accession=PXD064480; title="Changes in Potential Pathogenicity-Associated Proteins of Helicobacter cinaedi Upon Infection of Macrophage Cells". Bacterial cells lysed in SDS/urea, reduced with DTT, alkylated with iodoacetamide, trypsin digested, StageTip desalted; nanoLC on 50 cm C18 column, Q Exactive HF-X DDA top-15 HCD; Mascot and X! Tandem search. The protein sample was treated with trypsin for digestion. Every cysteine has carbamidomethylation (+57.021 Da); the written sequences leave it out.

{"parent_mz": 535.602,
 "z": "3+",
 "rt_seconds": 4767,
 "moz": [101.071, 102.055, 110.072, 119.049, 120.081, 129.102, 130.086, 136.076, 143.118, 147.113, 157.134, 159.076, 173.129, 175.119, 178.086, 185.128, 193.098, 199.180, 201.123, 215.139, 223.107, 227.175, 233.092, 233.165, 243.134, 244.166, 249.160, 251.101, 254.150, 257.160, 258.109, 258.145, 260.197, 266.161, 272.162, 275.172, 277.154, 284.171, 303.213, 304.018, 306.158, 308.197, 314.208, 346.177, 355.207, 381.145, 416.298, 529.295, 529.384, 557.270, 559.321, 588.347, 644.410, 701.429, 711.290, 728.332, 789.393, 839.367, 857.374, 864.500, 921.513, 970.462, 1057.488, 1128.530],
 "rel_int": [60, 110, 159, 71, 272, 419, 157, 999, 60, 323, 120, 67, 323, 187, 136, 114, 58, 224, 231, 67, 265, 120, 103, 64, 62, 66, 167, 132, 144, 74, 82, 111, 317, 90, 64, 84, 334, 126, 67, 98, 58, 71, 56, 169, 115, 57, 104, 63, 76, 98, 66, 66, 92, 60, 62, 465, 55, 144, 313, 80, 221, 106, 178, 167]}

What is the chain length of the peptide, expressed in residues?
Residue count: 15.

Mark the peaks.
147.113 (y1 +K), 284.171 (y2 +H), 355.207 (y3 +A), 557.270 (y5 +SD), 728.332 (y7 +GN), 857.374 (y8 +E), 970.462 (y9 +L), 1057.488 (y10 +S), 1128.530 (y11 +A), 251.101 (b2 +YS), 129.102 (y1-H2O), 130.086 (y1-NH3), 266.161 (y2-H2O), 839.367 (y8-H2O), 233.092 (b2-H2O), 346.177 (b3-H2O), 223.107 (a2), 157.134 (internal-IA-CO), 159.076 (internal-AS), 173.129 (internal-SL-CO), 185.128 (internal-IA), 199.180 (internal-LI-CO), 201.123 (internal-SL), 215.139 (internal-LE-CO), 227.175 (internal-LI), 243.134 (internal-LE), 254.150 (internal-IAS-H2O), 272.162 (internal-IAS), 314.208 (internal-SLI), 102.055 (Imm-E), 110.072 (Imm-H), 136.076 (Imm-Y)

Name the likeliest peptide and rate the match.
YSLIASLEGNSDAHK
Conf.: firm

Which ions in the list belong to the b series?
b2.

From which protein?
Conjugal transfer protein TraF (HCBAA847_1892, A0AAI8MQB3), residues 313 to 327.

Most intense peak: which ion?
The ion Imm-Y gives the peak at m/z 136.076; it corresponds to the immonium ion of tyrosine.

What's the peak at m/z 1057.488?
m/z 1057.488 is due to y10, that is, the last 10 residues (SLEGNSDAHK), charge 1+.